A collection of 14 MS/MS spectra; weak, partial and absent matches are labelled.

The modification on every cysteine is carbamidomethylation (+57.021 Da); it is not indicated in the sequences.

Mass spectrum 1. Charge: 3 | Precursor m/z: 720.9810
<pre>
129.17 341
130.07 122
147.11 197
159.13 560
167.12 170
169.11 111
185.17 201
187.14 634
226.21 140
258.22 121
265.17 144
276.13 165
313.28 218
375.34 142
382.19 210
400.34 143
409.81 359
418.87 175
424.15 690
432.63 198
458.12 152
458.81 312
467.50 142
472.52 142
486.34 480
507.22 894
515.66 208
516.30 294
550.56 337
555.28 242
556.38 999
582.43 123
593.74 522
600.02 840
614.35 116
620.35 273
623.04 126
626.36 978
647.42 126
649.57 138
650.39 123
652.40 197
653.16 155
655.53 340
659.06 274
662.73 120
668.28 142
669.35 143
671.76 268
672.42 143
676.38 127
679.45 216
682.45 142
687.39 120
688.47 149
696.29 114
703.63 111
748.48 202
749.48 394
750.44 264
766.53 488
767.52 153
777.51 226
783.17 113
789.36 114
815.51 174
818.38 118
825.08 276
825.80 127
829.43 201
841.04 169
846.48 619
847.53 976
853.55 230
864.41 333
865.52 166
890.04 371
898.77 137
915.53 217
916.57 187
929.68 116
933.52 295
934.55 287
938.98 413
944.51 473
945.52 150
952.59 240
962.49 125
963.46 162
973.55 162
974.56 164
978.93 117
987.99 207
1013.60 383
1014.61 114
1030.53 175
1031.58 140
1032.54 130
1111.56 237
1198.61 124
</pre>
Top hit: VSPSKS(ph)PSLSPS(ph)PPS(ph)PLEK
Match confidence: 55%
Other possibilities: VSPSKS(ph)PSLS(ph)PSPPS(ph)PLEK [25%]; VSPS(ph)KSPSLSPS(ph)PPS(ph)PLEK [5%]
The peaks do not settle the modification site.
Precursor neutral mass: 2159.921 Da
Annotated peaks for the leading candidate: 129.17 [y1-18], 147.11 [y1], 159.13 [a2], 169.11 [b2-18], 187.14 [b2], 258.22 [y2-18], 276.13 [y2], 382.19 [b7^2], 458.81 [y8-98^2], 486.34 [y4], 555.28 [y5-98], 556.38 [y9^2], 600.02 [y10^2], 652.40 [y6-98], 748.48 [y13^2], 749.48 [y7-98], 789.36 [b15-98^2], 829.43 [y7-18 or b15-18^2], 847.53 [y7], 938.98 [y17-98^2 or y16^2], 952.59 [b10-98], 963.46 [b9], 987.99 [y17^2], 1111.56 [y9], 1198.61 [y10]

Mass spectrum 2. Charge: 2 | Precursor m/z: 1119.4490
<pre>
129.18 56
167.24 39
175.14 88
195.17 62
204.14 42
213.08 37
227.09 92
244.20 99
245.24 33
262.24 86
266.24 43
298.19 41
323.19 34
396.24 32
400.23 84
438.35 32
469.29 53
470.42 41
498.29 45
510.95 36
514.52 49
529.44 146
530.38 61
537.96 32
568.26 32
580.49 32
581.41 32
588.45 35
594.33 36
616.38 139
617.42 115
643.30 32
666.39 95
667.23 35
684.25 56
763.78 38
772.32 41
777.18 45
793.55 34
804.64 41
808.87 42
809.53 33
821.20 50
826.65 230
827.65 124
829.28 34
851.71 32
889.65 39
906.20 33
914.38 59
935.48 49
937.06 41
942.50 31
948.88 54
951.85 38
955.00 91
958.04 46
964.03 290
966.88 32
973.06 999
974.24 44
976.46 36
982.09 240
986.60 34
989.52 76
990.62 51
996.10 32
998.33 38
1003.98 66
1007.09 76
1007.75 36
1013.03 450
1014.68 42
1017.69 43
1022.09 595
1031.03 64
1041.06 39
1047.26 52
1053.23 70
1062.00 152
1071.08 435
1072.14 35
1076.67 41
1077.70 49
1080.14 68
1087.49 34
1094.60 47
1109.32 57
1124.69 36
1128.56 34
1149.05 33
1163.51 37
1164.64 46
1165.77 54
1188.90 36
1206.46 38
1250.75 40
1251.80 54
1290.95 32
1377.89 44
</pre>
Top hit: SRSS(ph)S(ph)VGS(ph)SSSYPISPAVSR
Match confidence: 25%
Other possibilities: SRS(ph)SSVGS(ph)S(ph)SSYPISPAVSR [20%]; SRS(ph)SS(ph)VGS(ph)SSSYPISPAVSR [15%]; SRS(ph)SSVGS(ph)SS(ph)SYPISPAVSR [10%]
The peaks do not settle the modification site.
Precursor neutral mass: 2236.883 Da
Annotated peaks for the leading candidate: 175.14 [y1], 227.09 [b2-17], 244.20 [b2], 262.24 [y2], 400.23 [b4-98], 498.29 [b4], 529.44 [y5], 530.38 [y5 13C], 616.38 [y6], 666.39 [b6-98], 667.23 [b6-98 13C], 809.53 [y8-17], 826.65 [y8], 827.65 [y8 13C], 989.52 [y9], 990.62 [y9 13C], 1047.26 [a9], 1076.67 [y10], 1250.75 [y12]

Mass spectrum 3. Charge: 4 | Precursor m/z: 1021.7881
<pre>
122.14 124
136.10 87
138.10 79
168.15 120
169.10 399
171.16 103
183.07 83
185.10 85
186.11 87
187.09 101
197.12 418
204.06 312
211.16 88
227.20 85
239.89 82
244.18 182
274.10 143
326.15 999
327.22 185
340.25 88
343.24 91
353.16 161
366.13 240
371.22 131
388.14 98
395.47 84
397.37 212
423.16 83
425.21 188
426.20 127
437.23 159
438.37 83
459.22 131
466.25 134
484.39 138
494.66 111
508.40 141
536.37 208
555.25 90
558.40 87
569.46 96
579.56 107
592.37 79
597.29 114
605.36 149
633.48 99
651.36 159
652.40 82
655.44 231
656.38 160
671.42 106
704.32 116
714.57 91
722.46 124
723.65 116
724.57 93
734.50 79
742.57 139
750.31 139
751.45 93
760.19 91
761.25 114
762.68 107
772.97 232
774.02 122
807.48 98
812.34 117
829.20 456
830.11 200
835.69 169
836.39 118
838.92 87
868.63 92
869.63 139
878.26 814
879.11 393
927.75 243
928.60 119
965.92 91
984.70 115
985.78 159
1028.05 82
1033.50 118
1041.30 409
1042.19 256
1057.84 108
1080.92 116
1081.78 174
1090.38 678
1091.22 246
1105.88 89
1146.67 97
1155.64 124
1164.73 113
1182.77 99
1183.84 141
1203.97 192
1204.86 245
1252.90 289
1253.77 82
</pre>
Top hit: LASVLLYSDYGIGEVPVEPLDVPLPSTIRPAS(ph)PVAGSPK
Match confidence: 65%
Other possibilities: LASVLLYSDYGIGEVPVEPLDVPLPS(ph)TIRPASPVAGSPK [25%]; LASVLLYSDYGIGEVPVEPLDVPLPST(ph)IRPASPVAGSPK [10%]
The peaks do not settle the modification site.
Precursor neutral mass: 4083.123 Da
Annotated peaks for the leading candidate: 136.10 [Imm-Y], 185.10 [b2], 244.18 [y2], 371.22 [b4], 388.14 [y4], 459.22 [y5], 484.39 [b5], 558.40 [y6], 597.29 [b6], 655.44 [y7], 829.20 [y17-98^2 or y16^2], 878.26 [y17^2], 1041.30 [y21-98^2 or y20^2], 1090.38 [y21^2], 1146.67 [y11], 1252.90 [y24^2]

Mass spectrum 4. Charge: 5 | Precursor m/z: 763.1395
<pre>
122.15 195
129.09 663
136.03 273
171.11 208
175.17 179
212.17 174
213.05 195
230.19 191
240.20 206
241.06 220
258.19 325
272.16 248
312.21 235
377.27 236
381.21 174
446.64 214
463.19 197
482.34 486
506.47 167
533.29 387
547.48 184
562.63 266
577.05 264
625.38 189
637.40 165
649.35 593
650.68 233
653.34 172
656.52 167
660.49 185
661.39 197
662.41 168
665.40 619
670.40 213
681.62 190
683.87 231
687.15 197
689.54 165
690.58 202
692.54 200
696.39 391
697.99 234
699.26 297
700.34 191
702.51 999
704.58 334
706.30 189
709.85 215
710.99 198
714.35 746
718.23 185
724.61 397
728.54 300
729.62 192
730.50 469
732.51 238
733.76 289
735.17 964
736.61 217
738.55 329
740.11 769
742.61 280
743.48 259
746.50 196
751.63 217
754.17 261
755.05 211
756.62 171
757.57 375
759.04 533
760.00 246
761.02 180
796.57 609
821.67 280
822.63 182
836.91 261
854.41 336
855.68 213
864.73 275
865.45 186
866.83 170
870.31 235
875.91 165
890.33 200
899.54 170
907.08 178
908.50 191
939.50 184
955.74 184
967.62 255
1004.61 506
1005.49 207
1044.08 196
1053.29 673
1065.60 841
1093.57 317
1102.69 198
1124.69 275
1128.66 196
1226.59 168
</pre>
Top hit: not identified
Precursor neutral mass: 3810.661 Da

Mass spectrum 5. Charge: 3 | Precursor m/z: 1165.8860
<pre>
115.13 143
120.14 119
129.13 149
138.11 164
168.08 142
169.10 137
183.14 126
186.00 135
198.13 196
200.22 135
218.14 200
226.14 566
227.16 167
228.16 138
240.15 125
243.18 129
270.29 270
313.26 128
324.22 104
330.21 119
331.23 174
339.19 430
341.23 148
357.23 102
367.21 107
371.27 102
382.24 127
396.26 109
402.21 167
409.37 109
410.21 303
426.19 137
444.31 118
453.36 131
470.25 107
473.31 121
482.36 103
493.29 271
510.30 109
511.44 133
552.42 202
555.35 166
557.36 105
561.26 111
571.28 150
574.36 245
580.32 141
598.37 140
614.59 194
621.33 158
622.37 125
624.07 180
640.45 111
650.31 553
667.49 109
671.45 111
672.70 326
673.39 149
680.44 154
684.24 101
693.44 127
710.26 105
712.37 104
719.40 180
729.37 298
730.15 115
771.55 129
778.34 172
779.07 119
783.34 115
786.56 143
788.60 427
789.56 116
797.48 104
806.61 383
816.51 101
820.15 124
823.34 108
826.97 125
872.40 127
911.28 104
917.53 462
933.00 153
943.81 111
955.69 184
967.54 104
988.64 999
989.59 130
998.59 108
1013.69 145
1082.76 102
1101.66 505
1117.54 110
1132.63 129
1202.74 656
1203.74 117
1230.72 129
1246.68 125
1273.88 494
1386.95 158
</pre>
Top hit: RLS(ph)NVS(ph)SSGS(ph)INLLESPQLATLAEDVTAALAK
Match confidence: 25%
Other possibilities: RLS(ph)NVS(ph)S(ph)SGSINLLESPQLATLAEDVTAALAK [20%]; RLS(ph)NVS(ph)SS(ph)GSINLLESPQLATLAEDVTAALAK [15%]; RLS(ph)NVSSS(ph)GS(ph)INLLESPQLATLAEDVTAALAK [15%]
The peaks do not settle the modification site.
Precursor neutral mass: 3494.636 Da
Annotated peaks for the leading candidate: 129.13 [a1 or y1-18], 200.22 [y2-18], 218.14 [y2], 270.29 [b2], 313.26 [y3-18], 331.23 [y3], 339.19 [b3-98], 402.21 [y4], 473.31 [y5], 552.42 [b5-98], 557.36 [y6-17], 574.36 [y6], 650.31 [b5], 672.70 [b12-98^2], 673.39 [y7], 719.40 [b6-98], 729.37 [b13-98^2], 778.34 [b13^2], 788.60 [y8], 789.56 [y8 13C], 806.61 [y16^2], 917.53 [y9], 988.64 [y10], 989.59 [y10 13C], 1101.66 [y11], 1202.74 [y12], 1203.74 [y12 13C], 1273.88 [y13], 1386.95 [y14]

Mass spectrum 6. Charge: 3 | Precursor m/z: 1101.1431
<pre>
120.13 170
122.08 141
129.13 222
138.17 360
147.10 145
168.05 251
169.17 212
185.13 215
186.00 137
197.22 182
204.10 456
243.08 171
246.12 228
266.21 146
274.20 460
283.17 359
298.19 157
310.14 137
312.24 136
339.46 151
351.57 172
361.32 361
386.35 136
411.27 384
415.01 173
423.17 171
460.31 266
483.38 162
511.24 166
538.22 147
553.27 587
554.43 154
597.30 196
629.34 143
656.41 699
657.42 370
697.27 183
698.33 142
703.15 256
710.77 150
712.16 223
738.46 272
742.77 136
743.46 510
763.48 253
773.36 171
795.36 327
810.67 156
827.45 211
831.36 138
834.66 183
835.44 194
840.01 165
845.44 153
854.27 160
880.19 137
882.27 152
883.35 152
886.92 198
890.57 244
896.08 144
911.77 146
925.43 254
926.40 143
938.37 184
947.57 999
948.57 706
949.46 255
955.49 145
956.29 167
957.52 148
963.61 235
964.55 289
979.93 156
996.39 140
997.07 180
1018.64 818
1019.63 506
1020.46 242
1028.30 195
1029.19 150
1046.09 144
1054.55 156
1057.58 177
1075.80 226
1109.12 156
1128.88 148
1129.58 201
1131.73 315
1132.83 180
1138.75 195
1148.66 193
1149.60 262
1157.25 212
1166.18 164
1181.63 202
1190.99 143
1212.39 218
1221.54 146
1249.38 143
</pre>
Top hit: NAPPGGDEPLAETES(ph)ES(ph)EAELAGFSPVVDVK
Match confidence: 55%
Other possibilities: NAPPGGDEPLAET(ph)ESES(ph)EAELAGFSPVVDVK [30%]; NAPPGGDEPLAET(ph)ES(ph)ESEAELAGFSPVVDVK [15%]
The peaks do not settle the modification site.
Precursor neutral mass: 3300.407 Da
Annotated peaks for the leading candidate: 120.13 [Imm-F], 129.13 [y1-18], 147.10 [y1], 246.12 [y2], 266.21 [b3-17], 283.17 [b3], 361.32 [y3], 460.31 [y4], 656.41 [y6], 657.42 [y6 13C], 738.46 [b8], 743.46 [y7], 773.36 [b15^2], 835.44 [b9], 890.57 [y8], 947.57 [y9], 1018.64 [y10], 1131.73 [y11], 1132.83 [y11 13C], 1148.66 [b12]

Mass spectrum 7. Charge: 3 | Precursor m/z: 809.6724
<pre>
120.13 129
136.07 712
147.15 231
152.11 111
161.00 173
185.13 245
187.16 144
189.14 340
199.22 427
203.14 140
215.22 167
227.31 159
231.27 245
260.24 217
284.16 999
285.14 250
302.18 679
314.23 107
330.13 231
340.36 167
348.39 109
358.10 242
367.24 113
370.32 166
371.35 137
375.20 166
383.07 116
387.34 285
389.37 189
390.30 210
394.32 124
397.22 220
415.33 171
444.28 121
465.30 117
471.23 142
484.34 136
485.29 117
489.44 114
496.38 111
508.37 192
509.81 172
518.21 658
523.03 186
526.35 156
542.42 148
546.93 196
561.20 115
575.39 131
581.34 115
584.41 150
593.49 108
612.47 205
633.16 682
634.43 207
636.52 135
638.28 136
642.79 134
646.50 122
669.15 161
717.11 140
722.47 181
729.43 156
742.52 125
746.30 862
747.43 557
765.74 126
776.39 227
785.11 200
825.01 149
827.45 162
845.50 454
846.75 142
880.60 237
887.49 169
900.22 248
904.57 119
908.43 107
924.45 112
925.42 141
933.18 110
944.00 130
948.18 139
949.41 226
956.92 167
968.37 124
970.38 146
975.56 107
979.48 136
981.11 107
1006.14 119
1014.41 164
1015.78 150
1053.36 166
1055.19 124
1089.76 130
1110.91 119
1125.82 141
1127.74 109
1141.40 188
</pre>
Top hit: TSLITEEEDS(ph)TS(ph)EVLDEELK
Match confidence: 40%
Other possibilities: TSLITEEEDST(ph)S(ph)EVLDEELK [25%]; TSLITEEEDS(ph)T(ph)SEVLDEELK [10%]; TSLIT(ph)EEEDSTS(ph)EVLDEELK [10%]
The peaks do not settle the modification site.
Precursor neutral mass: 2425.995 Da
Annotated peaks for the leading candidate: 147.15 [y1], 189.14 [b2], 260.24 [y2], 284.16 [b3-18], 302.18 [b3], 389.37 [y3], 397.22 [b4-18], 415.33 [b4], 518.21 [y4], 593.49 [b10^2], 633.16 [y5], 729.43 [y6-17], 746.30 [y6], 827.45 [y13^2 or y7-18], 845.50 [y7]

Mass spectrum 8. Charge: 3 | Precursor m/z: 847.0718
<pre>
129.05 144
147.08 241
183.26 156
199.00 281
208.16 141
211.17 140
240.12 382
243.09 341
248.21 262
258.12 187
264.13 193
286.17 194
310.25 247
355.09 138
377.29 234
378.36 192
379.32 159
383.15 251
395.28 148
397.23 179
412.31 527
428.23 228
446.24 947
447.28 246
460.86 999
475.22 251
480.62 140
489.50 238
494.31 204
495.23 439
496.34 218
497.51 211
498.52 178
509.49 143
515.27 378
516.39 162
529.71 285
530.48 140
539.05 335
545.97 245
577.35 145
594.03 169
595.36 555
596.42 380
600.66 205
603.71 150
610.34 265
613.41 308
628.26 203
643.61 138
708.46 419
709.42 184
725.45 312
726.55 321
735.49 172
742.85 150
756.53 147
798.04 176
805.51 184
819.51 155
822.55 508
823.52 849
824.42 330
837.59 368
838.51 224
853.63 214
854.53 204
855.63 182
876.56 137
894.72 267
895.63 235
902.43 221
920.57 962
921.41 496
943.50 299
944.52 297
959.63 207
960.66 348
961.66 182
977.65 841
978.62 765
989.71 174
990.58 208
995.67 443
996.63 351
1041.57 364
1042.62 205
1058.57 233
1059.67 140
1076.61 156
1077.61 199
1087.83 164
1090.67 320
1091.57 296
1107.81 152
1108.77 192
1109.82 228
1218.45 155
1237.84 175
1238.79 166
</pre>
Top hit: TPSPLVLEGTIEQSS(ph)PPLS(ph)PTTK
Match confidence: 95%
Modifications: phosphorylation on S15 and phosphorylation on S19
Mass error: +1.1 ppm
Precursor neutral mass: 2538.194 Da
Annotated peaks: 147.08 [y1], 248.21 [y2], 286.17 [b3], 446.24 [y4], 447.28 [y4 13C], 460.86 [y8^2], 539.05 [y10-98^2], 545.97 [b11-18^2], 595.36 [b6], 613.41 [y5], 708.46 [b7], 725.45 [y7-98], 726.55 [y6], 805.51 [y7-18], 822.55 [y8-98], 823.52 [y7], 824.42 [y7 13C], 837.59 [b8], 838.51 [b8 13C], 876.56 [b9-18], 920.57 [y8], 921.41 [y8 13C], 977.65 [b10-18], 995.67 [b10], 996.63 [b10 13C], 1076.61 [y10-98], 1108.77 [b11], 1237.84 [b12], 1238.79 [b12 13C]

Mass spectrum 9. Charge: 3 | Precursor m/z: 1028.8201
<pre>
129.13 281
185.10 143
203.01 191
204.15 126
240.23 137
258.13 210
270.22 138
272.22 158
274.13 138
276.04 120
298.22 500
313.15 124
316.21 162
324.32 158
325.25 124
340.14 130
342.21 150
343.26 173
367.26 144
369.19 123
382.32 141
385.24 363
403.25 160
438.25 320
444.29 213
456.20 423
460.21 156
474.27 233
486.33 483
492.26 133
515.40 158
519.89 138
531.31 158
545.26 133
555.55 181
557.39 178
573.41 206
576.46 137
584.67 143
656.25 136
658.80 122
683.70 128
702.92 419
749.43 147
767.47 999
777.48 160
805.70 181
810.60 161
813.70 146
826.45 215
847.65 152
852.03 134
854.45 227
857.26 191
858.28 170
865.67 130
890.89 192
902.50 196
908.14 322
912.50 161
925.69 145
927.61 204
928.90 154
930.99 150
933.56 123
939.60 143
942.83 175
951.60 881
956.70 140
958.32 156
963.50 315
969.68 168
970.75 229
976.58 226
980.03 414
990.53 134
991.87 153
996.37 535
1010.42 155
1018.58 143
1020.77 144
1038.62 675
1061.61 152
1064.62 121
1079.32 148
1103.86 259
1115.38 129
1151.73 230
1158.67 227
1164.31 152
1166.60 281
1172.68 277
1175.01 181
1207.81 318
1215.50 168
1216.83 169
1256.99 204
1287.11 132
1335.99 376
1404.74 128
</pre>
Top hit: DSISAVSS(ph)EKVSPSKS(ph)PSLSPSPPSPLEK
Match confidence: 40%
Other possibilities: DSISAVSSEKVS(ph)PSKS(ph)PSLSPSPPSPLEK [25%]; DSISAVS(ph)SEKVSPSKS(ph)PSLSPSPPSPLEK [15%]
The peaks do not settle the modification site.
Precursor neutral mass: 3083.438 Da
Annotated peaks for the leading candidate: 129.13 [y1-18], 185.10 [b2-18], 298.22 [b3-18], 316.21 [b3], 385.24 [b4-18], 403.25 [b4], 456.20 [b5-18], 474.27 [b5], 486.33 [y4], 519.89 [y10^2], 573.41 [y5], 576.46 [y11^2], 702.92 [y14-98^2], 749.43 [y7-18], 767.47 [y7], 810.60 [y16-98^2], 826.45 [b16-98^2], 854.45 [y8], 902.50 [y18-98^2], 908.14 [y17^2], 933.56 [y9-18], 951.60 [y9], 996.37 [p-98^3], 1018.58 [b20-98^2], 1038.62 [y10], 1151.73 [y11], 1164.31 [y22-98^2], 1166.60 [b11-17], 1172.68 [b12-98], 1207.81 [b24-98^2 or y23-98^2]

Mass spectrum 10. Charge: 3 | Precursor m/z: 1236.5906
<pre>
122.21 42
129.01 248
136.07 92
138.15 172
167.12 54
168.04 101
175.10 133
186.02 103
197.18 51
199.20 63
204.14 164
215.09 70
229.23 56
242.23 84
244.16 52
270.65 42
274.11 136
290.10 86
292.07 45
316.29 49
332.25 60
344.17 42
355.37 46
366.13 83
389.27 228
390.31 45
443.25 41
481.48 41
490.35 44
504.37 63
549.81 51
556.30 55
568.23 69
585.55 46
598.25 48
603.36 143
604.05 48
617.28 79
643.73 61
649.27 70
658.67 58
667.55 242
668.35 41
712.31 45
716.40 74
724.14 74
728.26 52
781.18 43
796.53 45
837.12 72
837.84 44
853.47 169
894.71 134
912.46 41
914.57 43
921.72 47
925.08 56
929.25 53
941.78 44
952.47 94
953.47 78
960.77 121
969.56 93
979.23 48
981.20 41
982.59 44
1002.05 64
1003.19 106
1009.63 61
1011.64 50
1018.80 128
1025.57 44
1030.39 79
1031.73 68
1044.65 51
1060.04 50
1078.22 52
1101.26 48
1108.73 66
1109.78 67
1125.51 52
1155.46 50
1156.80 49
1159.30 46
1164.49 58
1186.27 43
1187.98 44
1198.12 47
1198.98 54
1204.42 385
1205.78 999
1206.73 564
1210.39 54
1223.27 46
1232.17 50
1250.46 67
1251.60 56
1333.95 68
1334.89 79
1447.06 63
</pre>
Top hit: GSYMEVEDNRS(ph)QVETDDLILKPGVVHVIDVDR
Match confidence: 65%
Other possibilities: GSYMEVEDNRSQVET(ph)DDLILKPGVVHVIDVDR [25%]; GS(ph)YMEVEDNRSQVETDDLILKPGVVHVIDVDR [10%]
The peaks do not settle the modification site.
Precursor neutral mass: 3706.750 Da
Annotated peaks for the leading candidate: 136.07 [Imm-Y], 175.10 [y1], 290.10 [y2], 389.27 [y3], 390.31 [y3 13C], 504.37 [y4], 568.23 [b5], 603.36 [y11^2], 617.28 [y5], 649.27 [b6-18], 667.55 [y12^2], 716.40 [y6], 853.47 [y7], 894.71 [y16^2], 960.77 [b16^2], 969.56 [b17-98^2], 1018.80 [b17^2], 1108.73 [y10], 1164.49 [b10-17], 1204.42 [p-98^3], 1205.78 [y11], 1206.73 [y11 13C], 1250.46 [b11-98]

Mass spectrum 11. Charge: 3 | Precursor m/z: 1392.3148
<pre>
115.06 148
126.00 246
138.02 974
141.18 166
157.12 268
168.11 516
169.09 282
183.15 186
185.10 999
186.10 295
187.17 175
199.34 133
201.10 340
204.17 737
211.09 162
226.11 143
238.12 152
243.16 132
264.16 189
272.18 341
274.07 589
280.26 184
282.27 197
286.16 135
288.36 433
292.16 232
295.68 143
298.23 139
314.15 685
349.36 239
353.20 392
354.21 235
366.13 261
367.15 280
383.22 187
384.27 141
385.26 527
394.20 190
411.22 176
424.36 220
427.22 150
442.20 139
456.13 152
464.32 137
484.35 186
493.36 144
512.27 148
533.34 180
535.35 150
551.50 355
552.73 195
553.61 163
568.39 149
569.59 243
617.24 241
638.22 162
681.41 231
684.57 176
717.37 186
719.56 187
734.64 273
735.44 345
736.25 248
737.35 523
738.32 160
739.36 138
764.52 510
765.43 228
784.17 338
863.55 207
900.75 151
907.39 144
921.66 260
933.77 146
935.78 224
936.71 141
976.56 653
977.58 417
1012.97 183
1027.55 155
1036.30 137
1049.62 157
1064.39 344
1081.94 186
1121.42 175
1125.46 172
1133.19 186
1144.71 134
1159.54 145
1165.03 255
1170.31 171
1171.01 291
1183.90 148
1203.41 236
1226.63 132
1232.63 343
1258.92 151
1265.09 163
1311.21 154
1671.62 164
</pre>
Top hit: no confident match
Precursor neutral mass: 4173.923 Da

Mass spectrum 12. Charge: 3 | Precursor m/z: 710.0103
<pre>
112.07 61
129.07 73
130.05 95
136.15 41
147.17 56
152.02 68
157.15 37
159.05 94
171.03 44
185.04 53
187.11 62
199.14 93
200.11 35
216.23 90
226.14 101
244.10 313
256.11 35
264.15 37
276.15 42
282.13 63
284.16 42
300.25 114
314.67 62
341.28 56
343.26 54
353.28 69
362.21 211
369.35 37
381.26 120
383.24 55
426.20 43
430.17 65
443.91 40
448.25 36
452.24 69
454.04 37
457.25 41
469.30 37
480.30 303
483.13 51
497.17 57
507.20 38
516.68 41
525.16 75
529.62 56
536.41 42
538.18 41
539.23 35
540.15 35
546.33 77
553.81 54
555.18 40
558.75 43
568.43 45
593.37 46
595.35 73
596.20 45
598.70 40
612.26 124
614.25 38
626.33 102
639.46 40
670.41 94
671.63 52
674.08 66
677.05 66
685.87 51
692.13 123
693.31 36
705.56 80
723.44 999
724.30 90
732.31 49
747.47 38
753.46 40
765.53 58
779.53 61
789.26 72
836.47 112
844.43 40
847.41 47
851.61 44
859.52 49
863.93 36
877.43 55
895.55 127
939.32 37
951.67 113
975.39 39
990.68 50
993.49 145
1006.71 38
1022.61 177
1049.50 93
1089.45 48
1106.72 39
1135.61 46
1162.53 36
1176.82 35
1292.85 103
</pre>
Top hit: NEPTT(ph)PSWLADIPPWVPK
Match confidence: 75%
Other possibilities: NEPT(ph)TPSWLADIPPWVPK [20%]
The peaks do not settle the modification site.
Precursor neutral mass: 2127.009 Da
Annotated peaks for the leading candidate: 130.05 [y1-17], 147.17 [y1], 159.05 [Imm-W], 216.23 [a2], 226.14 [b2-18 or y2-18], 244.10 [y2 or b2], 341.28 [b3], 343.26 [y3], 362.21 [y6^2], 525.16 [b5-98], 568.43 [y10^2], 626.33 [y5], 723.44 [y6], 724.30 [y6 13C], 753.46 [y13^2], 789.26 [b7-18], 836.47 [y7], 895.55 [b8-98], 951.67 [y8], 975.39 [b8-18], 993.49 [b8], 1022.61 [y9], 1135.61 [y10]

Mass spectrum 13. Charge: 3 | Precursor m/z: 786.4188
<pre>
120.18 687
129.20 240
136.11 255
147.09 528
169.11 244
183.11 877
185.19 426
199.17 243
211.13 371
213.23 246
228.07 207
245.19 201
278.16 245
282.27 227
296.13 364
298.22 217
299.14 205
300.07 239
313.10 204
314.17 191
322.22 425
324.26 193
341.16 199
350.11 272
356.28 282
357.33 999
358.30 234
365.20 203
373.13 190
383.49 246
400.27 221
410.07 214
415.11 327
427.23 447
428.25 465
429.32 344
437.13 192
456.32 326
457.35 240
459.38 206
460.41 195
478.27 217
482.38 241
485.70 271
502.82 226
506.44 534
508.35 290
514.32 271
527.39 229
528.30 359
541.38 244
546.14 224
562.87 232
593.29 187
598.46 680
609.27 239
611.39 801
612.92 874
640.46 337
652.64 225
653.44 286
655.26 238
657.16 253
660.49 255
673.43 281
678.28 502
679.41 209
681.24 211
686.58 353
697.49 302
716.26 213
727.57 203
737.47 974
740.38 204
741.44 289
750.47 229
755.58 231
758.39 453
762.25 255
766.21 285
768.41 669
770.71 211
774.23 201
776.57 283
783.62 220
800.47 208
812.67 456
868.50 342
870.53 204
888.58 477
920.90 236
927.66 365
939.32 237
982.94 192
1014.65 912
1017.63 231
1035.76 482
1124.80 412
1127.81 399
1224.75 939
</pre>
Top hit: VISTPPT(ph)PIFPISDDVGAIPIK
Match confidence: 55%
Other possibilities: VIST(ph)PPTPIFPISDDVGAIPIK [35%]; VIS(ph)TPPTPIFPISDDVGAIPIK [10%]
The peaks do not settle the modification site.
Precursor neutral mass: 2356.235 Da
Annotated peaks for the leading candidate: 120.18 [Imm-F], 129.20 [y1-18], 147.09 [y1], 185.19 [a2], 213.23 [b2], 282.27 [b3-18], 357.33 [y3], 358.30 [y3 13C], 541.38 [y5], 598.46 [y6], 612.92 [y12^2], 686.58 [y13^2], 697.49 [y7], 758.39 [b7-18], 776.57 [b7], 812.67 [y8], 888.58 [b9-98], 927.66 [y9], 1014.65 [y10], 1035.76 [b10-98], 1127.81 [y11], 1224.75 [y12]

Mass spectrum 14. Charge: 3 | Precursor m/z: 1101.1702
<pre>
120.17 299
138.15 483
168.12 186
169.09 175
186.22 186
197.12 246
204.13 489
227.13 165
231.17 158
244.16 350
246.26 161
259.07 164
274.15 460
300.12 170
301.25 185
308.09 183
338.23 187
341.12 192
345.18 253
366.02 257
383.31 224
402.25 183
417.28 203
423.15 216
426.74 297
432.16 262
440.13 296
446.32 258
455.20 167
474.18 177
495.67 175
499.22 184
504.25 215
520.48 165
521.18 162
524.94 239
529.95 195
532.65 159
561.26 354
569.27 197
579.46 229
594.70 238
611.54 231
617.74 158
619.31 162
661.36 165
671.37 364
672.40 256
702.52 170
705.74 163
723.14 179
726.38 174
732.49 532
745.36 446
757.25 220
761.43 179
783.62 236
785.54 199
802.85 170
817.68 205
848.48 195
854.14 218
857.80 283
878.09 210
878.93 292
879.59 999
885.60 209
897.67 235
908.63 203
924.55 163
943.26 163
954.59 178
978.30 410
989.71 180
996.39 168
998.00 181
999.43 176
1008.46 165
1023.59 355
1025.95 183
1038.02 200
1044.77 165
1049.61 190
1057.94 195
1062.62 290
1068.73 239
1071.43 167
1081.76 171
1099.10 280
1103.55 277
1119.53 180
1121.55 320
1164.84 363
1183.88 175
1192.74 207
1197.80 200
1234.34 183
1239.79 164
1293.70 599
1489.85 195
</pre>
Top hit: KS(ph)STGS(ph)ISNVLFSTQDPVEDAVFGEATNLK
Match confidence: 15%
Other possibilities: KS(ph)STGSIS(ph)NVLFSTQDPVEDAVFGEATNLK [15%]; KSSTGS(ph)IS(ph)NVLFSTQDPVEDAVFGEATNLK [10%]; KSS(ph)TGSIS(ph)NVLFSTQDPVEDAVFGEATNLK [10%]
The peaks do not settle the modification site.
Precursor neutral mass: 3300.489 Da
Annotated peaks for the leading candidate: 120.17 [Imm-F], 383.31 [b3], 561.26 [b10^2], 732.49 [y7], 745.36 [y14^2], 785.54 [b14^2], 879.59 [y8], 924.55 [b9-98], 1023.59 [b10-98], 1049.61 [y10], 1068.73 [p-98^3], 1103.55 [b10-18], 1121.55 [b10], 1164.84 [y11], 1197.80 [y22^2], 1293.70 [y12], 1489.85 [y14]

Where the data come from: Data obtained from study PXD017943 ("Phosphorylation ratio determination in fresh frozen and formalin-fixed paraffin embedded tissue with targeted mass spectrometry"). Origin (species): Homo sapiens. The spectra were recorded on Orbitrap Fusion Lumos. Fragment m/z values are accurate only to about 0.5.